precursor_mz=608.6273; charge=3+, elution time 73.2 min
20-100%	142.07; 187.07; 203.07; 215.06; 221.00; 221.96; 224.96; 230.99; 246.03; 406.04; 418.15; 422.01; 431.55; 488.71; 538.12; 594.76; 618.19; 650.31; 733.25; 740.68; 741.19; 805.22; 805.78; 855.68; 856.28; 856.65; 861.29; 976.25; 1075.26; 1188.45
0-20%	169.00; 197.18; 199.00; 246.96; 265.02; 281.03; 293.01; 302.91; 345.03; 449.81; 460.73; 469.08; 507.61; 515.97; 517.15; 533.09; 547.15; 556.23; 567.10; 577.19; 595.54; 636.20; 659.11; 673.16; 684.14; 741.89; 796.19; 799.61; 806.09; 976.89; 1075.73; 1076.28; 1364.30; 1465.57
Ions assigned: 246.03 -> y2; 976.25 -> y9; 805.22 -> y14(2+); 187.07 -> a2; 855.68 -> y15(2+); 215.06 -> b2; 740.68 -> y13(2+); 1075.26 -> y10; 733.25 -> y7; 431.55 -> y8(2+); 418.15 -> y4; 488.71 -> y9(2+); 1188.45 -> y11; 861.29 -> y8; 594.76 -> y11(2+) or b10-H2O(2+); 650.31 -> y12-H2O(2+); 618.19 -> y6; 538.12 -> y10(2+); 636.20 -> b5; 547.15 -> y5; 659.11 -> y12(2+)
Leading candidate: ITEYELVDKDAEGDAR, probability 99%
Monoisotopic mass: 1822.8585 Da
Intensity explained: 52%
Bonds covered: 13 of 15
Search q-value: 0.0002
Species: Cupriavidus necator
Residues whose order the peaks leave open: G13-D14, A15-R16

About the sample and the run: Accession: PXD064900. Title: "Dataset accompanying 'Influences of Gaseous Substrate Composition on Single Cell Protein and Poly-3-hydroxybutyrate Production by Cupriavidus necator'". The sample analysed here came from Cupriavidus necator H16. Cleavage enzyme: trypsin. These spectra were measured on Orbitrap Fusion Lumos. Fragments were measured at unit resolution, so match them within 0.5 m/z.